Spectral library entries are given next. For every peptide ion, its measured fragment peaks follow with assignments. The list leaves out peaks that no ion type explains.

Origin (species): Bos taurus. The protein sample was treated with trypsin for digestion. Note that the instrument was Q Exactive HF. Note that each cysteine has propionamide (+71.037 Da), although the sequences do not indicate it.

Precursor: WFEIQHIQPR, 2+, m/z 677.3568
159.092, 603 "Imm-W"
175.119, 307 "y1"
272.173, 733 "y2"
306.161, 621 "a2"
334.156, 409 "b2"
400.230, 300 "y3"
463.199, 521 "b3"
513.314, 324 "y4"
650.368, 843 "y5"
668.841, 382 "precursor-NH3 2+"
778.429, 999 "y6"
841.406, 368 "b6"
891.523, 530 "y7"
1020.557, 908 "y8"
ID confidence: very high, 99%

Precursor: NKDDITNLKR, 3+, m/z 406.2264
86.097, 999 "Imm-L/I"
87.056, 172 "a1"
88.039, 127 "Imm-D"
175.119, 266 "y1"
200.140, 89 "y3-NH3 2+"
226.119, 72 "b2-NH3"
265.675, 77 "y4 2+"
303.215, 96 "y2"
316.197, 94 "y5 2+"
368.213, 62 "y9 3+"
372.738, 89 "y6 2+"
400.551, 177 "precursor-NH3 3+"
416.297, 125 "y3"
430.254, 65 "y7 2+"
473.199, 150 "b4"
487.766, 218 "y8 2+"
530.338, 197 "y4"
551.817, 77 "y9 2+"
586.281, 82 "b5"
631.387, 300 "y5"
ID confidence: very high, 99%

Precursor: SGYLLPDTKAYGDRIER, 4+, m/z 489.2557
136.076, 999 "Imm-Y"
145.061, 78 "b2"
175.119, 186 "y1"
287.178, 65 "y4 2+"
308.123, 128 "b3"
334.175, 120 "int(GYL)"
403.550, 77 "y10 3+"
442.231, 69 "int(PDTK)"
474.244, 768 "y12 3+"
511.938, 161 "y13 3+"
554.295, 104 "y9 2+"
604.823, 393 "y10 2+"
662.334, 245 "y11 2+"
710.862, 676 "y12 2+"
711.364, 852 "y12 2+ iso1"
767.405, 105 "y13 2+"
767.905, 122 "y13 2+ iso1"
ID confidence: very high, 99%

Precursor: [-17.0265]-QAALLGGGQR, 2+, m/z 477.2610
84.045, 31 "a1"
86.097, 999 "Imm-L/I"
101.071, 19 "Imm-Q"
175.118, 88 "y1"
199.180, 39 "int(LL-CO)"
226.119, 28 "a3"
227.176, 20 "int(LL)"
254.112, 34 "b3"
339.202, 237 "a4"
367.198, 177 "b4"
417.220, 68 "y4"
457.214, 24 "y5-NH3"
468.254, 22 "precursor-H2O 2+"
474.241, 689 "y5"
587.324, 225 "y6"
ID confidence: very high, 99%

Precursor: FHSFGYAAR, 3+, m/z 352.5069
110.071, 145 "Imm-H"
115.087, 40 "int(AA-CO)"
120.081, 999 "Imm-F"
136.076, 984 "Imm-Y"
143.082, 34 "int(AA)"
158.092, 74 "y1-NH3"
159.100, 51 "y3 2+"
175.119, 298 "y1"
225.099, 51 "int(HS)"
229.130, 32 "y2-NH3"
246.156, 349 "y2"
285.134, 140 "b2"
300.166, 30 "y3-NH3"
317.193, 673 "y3"
372.165, 44 "b3"
429.184, 36 "int(HSFG)"
480.254, 97 "y4"
576.255, 77 "b5"
ID confidence: very high, 99%